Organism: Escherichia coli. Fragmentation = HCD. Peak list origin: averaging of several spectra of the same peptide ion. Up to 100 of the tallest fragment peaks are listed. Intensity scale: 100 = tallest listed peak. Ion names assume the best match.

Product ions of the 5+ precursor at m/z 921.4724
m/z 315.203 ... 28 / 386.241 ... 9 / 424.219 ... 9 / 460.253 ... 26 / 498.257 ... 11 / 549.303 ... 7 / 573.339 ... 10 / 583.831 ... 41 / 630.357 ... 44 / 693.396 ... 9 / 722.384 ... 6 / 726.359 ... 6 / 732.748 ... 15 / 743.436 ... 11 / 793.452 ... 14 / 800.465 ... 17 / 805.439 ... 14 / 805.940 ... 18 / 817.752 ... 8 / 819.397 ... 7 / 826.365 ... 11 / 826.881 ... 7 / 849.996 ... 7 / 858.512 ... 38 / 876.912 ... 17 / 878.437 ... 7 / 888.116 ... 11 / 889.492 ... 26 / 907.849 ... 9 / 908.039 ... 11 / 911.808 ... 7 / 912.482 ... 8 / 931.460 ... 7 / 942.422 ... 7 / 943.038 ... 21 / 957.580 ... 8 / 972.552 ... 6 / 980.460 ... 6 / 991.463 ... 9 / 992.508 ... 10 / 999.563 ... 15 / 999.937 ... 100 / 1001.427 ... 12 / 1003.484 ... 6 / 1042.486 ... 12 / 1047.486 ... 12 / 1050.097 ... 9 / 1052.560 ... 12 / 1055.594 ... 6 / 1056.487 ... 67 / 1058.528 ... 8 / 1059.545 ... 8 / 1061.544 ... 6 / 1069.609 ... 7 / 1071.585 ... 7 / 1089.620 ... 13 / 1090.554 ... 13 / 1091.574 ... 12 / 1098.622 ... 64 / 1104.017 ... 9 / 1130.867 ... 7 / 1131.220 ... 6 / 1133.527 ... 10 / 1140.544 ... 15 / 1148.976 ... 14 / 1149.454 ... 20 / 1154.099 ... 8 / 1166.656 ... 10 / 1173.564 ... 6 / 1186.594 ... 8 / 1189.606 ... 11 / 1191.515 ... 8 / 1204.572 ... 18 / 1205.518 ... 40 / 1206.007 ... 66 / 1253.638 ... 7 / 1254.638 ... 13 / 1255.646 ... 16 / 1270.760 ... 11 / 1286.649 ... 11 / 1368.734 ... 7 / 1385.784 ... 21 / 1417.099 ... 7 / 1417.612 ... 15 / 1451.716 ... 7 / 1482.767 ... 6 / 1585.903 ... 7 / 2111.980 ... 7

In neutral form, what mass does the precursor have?
With 1.00728 as the proton mass, (m/z − 1.00728) × 5 = 4602.326 Da.

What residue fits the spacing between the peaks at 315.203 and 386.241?
Peak-to-peak difference 71.038; matches alanine (A), residue mass 71.037.

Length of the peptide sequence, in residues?
Peptide length = 41 residues.

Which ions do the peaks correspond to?
315.20 y3 | 386.24 y4 | 549.30 y5 | 858.51 y8 | 957.58 y9 | 1270.76 y12 | 1385.78 y13 | 693.40 y13^2 | 1585.90 y15 | 793.45 y15^2 | 850.00 y16^2 | 943.04 y18^2 | 999.56 y19^2 | 1050.10 y20^2 | 1098.62 y21^2 | 732.75 y21^3 | 1451.72 b12 | 726.36 b12^2 | 819.40 b13^2 | 876.91 b14^2 | 942.42 b15^2 | 999.94 b16^2 | 2111.98 b17 | 1056.49 b17^2 | 1140.54 b19^2 | 1204.57 b20^2 | 1130.87 b30^3 | 1173.56 b31^3 | 1089.62 y21-18^2 | 931.46 b8-18 | 1047.49 b17-18^2 | 498.26 internal PTLAD | 1131.22 b30^3 iso1

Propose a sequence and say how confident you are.
LAWSYQTVHHDLWDMDLPAQPTLADITVN[Deamidated]GQKVPVIYAPAK
Certainty: near certain, 99%

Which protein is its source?
Quinoprotein glucose dehydrogenase (gcd, P15877), residues 453 to 493.

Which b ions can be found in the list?
b12, b13, b14, b15, b16, b17, b19, b20, b30 and b31.